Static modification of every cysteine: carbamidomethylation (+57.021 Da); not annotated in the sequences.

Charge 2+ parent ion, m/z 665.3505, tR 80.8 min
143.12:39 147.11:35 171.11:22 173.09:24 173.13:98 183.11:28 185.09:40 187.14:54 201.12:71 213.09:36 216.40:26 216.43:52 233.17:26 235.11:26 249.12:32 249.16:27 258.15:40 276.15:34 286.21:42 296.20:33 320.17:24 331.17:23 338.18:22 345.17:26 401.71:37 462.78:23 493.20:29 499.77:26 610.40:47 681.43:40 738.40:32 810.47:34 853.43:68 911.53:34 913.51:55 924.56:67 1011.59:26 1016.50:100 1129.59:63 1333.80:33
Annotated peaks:
- y1, 147.11
- y6, 738.40
- y7, 853.43
- y8, 1016.50
- y9, 1129.59
- b2, 201.12
- b2-H2O, 183.11
- b3-H2O, 296.20
- a2, 173.13
- a3, 286.21
Top candidate: VTLYDYDLLSK, 99%
PTMs: none
Monoisotopic mass: 1328.6864 Da
Error: +0.0 ppm
Matched intensity: 36%
Source protein: Dysferlin (DYSF, A6QQP7)
Organism: Bos taurus

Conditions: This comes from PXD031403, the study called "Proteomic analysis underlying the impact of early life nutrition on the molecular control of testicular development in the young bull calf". Sample source (organism): Bos taurus. Sample details: material: testes parenchyma. The peptides come from proteins digested with trypsin. Recorded with HCD fragmentation (instrument: Q Exactive).